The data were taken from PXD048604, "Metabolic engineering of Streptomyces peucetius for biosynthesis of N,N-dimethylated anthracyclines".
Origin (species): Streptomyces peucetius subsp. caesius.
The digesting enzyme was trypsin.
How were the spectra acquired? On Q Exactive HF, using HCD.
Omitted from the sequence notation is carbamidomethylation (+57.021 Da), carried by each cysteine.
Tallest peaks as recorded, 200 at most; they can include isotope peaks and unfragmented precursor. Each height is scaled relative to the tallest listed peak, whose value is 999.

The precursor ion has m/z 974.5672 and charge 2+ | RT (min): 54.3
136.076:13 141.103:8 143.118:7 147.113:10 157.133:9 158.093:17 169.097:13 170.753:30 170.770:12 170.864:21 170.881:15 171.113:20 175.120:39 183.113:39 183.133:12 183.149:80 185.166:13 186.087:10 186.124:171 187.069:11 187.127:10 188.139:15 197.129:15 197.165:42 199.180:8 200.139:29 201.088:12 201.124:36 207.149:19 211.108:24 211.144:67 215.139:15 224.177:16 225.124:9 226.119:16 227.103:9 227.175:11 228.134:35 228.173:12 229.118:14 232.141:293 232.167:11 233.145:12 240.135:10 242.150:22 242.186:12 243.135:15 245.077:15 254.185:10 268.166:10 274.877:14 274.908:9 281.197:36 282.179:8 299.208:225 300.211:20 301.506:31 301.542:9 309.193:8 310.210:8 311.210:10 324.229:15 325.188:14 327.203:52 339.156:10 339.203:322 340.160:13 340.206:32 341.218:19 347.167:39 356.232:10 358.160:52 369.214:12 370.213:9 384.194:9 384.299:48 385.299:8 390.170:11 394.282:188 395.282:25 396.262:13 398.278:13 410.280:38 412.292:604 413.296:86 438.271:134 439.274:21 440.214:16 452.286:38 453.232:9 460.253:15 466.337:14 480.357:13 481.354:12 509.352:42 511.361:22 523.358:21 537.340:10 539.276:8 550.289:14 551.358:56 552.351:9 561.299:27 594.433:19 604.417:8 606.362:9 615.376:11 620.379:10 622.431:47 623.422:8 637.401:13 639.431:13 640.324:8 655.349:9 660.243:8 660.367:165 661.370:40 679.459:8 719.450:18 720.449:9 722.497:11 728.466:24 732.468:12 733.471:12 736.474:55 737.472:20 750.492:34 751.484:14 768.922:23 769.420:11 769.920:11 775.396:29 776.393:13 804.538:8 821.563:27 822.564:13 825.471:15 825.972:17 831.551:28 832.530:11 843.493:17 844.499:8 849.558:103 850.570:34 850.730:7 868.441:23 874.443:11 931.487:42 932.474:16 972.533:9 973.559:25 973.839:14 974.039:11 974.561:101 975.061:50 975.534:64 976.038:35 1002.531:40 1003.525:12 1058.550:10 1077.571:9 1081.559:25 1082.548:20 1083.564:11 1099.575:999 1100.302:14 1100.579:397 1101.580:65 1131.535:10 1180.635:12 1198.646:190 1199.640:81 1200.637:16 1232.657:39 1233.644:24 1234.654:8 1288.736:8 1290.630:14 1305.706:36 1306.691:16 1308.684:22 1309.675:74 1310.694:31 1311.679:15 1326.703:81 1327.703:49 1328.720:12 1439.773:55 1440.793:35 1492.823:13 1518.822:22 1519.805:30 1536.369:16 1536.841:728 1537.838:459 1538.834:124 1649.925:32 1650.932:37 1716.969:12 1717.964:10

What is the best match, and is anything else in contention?
1) IGKLPIQVPAGVDVTIDGR (high, 99%)

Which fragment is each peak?
1099.575 y(11), 1536.841 y(15), 412.292 b(4), 1537.838 y(15) isotope, 1100.579 y(11) isotope, 339.203 PIQ internal, 232.141 y(2), 299.208 b(3), 1198.646 y(12), 394.282 b(4)-H2O, 186.124 GK internal, 660.367 y(6), 438.271 PIQV internal, 1538.834 y(15) 2nd isotope, 849.558 b(8), 974.561 precursor²⁺, 413.296 b(4) isotope, 1326.703 y(13), 1199.640 y(12) isotope, 183.149 LP-CO internal, 1309.675 y(13)-NH3, 211.144 LP internal, 1101.580 y(11) 2nd isotope, 975.061 precursor²⁺ isotope, 1327.703 y(13) isotope, 384.299 a(4), 622.431 b(6), 931.487 y(9), 661.370 y(6) isotope, 1002.531 y(10), 183.113 VT-H2O internal, 347.167 y(3), 175.120 y(1), 452.286 LPIQ internal, 1650.932 y(16) isotope, 281.197 b(3)-H2O, 201.124 VT internal, 228.134 QV internal, 750.492 b(7), 340.206 PIQ internal isotope, 1649.925 y(16), 1519.805 y(15)-NH3, 200.139 QV-CO internal, 775.396 y(7), 831.551 b(8)-H2O, 561.299 y(5), 821.563 a(8), 395.282 b(4)-H2O isotope, 1081.559 y(11)-H2O, 768.922 y(15)²⁺, 1308.684 y(13)-H2O, 242.150 IQ internal, 1518.822 y(15)-H2O, 439.274 PIQV internal isotope, 300.211 b(3) isotope, 1082.548 y(11)-NH3, 171.113 b(2), 594.433 a(6), 341.218 IQV internal, 158.093 y(1)-NH3, 825.972 y(16)²⁺ isotope, 1200.637 y(12) 2nd isotope, 226.119 PAG internal, 440.214 PAGVD internal, 324.229 LPI internal, 460.253 y(4), 825.471 y(16)²⁺, 215.139 TI internal, 197.129 VP internal, 229.118 ID internal, 325.188 QVP internal, 550.289 y(11)²⁺, 822.564 a(8) isotope, 776.393 y(7) isotope, 169.097 PA internal, 396.262 GKLP internal, 242.186 KL internal, 233.145 y(2) isotope, 1180.635 y(12)-H2O, 832.530 b(8)-NH3, 769.920 y(15)²⁺ 2nd isotope, 722.497 a(7), 769.420 y(15)²⁺ isotope, 187.127 GK internal isotope, 268.166 VPA internal, 606.362 PIQVPA internal, 655.349 y(13)-NH3²⁺, 141.103 PA-CO internal, 282.179 b(3)-NH3, 385.299 a(4) isotope, 604.417 b(6)-H2O, 143.118 a(2)